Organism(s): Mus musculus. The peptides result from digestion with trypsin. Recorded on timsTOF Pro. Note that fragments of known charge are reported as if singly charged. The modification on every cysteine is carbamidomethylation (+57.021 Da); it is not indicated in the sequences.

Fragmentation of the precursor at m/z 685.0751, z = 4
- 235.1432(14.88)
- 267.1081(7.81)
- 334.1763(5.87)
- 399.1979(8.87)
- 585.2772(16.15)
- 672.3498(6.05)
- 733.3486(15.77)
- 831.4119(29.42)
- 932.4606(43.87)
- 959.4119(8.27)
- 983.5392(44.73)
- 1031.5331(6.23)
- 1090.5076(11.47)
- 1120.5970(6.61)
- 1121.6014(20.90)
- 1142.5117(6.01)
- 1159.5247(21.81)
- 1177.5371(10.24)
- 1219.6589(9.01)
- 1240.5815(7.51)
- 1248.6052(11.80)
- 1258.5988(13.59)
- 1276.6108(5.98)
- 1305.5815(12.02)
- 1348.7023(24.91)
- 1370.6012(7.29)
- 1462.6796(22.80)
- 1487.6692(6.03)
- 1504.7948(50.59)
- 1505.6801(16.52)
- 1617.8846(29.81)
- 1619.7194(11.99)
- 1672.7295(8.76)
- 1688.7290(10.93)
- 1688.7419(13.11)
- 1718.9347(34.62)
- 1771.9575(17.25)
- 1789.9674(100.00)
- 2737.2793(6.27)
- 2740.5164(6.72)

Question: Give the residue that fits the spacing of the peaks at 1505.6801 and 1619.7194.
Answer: Subtraction gives 114.0393, which matches the residue mass of asparagine (N) (114.0429).

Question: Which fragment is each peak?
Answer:
  267.1081 b2
  399.1979 y3
  585.2772 y4
  831.4119 y6
  932.4606 y7
  959.4119 b8-H2O
  1031.5331 y8
  1090.5076 b9
  1159.5247 b10-H2O
  1177.5371 b10
  1248.6052 a11
  1258.5988 b11-H2O
  1276.6108 b11
  1487.6692 b13-H2O
  1505.6801 b13
  1619.7194 b14
  1688.7419 b15-H2O
  2737.2793 p

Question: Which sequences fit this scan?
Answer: EHIMQHSNLSVNDNSVTVFWHDK
Reliability: almost certain

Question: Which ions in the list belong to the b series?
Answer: b2, b9, b10, b11, b13 and b14.

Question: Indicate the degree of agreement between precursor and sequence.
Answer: A theoretical m/z of 685.0751 puts the error at -0.1 ppm.